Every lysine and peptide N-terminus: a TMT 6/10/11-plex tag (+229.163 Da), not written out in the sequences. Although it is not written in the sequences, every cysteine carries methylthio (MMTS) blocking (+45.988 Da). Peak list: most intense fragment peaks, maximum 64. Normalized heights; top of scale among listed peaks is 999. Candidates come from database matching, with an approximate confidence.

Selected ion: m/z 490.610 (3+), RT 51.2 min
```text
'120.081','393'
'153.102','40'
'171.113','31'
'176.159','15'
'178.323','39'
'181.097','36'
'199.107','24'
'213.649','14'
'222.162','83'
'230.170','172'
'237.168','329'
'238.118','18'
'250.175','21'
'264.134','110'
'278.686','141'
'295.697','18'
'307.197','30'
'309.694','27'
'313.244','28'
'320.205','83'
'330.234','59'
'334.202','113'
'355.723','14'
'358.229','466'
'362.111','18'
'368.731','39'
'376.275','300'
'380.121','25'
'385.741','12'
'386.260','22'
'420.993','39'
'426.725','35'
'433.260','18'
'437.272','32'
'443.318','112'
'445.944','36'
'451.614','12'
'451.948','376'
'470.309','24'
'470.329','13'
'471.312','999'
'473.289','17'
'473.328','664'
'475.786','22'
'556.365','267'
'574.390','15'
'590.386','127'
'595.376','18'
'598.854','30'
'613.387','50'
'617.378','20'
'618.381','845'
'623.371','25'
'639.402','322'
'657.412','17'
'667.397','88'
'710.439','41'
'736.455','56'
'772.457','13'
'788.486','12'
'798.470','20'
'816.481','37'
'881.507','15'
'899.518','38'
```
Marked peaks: 376.275 is y(1) +K | 473.328 is y(2) +P | 237.168 is y(2) 2+ | 426.725 is y(5) 2+ +PTT(ph) | 358.229 is b(1) +Q | 471.312 is b(2) +I | 618.381 is b(3) +F | 816.481 is b(5) +PT | 556.365 is y(3)-H3PO4 | 278.686 is y(3)-H3PO4 2+ | 657.412 is y(4)-H3PO4 | 798.470 is b(5)-H2O | 899.518 is b(6)-H3PO4 | 330.234 is a(1) | 443.318 is a(2) | 590.386 is a(3) | 788.486 is a(5) | 171.113 is int. PT-CO | 181.097 is int. PT-H2O | 199.107 is int. PT | 362.111 is int. PTT(ph)-H2O | 380.121 is int. PTT(ph) | 120.081 is F immonium | 230.170 is cleaved tag
Interpretation: QIFPTT(ph)PK
ID confidence: 0.99
Could also be: none
PTMs: phosphorylation on T6; Molecular formula: C60[13C]8H111N12[15N]2O19P; Theoretical neutral mass: 1468.8097 Da; Intensity explained: 72%; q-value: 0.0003; Protein match: Cardiomyopathy-associated protein 5 (Cmya5, Q70KF4); Species: Mus musculus; Neutral mass: 1468.808 Da; Stretches of unproven order: P4-T5

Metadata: Organism: Mus musculus. Sample details: strain: C57BL/6J; material: quadriceps muscle; extract: TiO2 phosphopeptide enrichment (acetyl-lysine flow-through); sex: female; mixed groups: young, aged, aged + Corylin, pooled reference. The digestion used trypsin. Acquisition instrument: Orbitrap Fusion Lumos.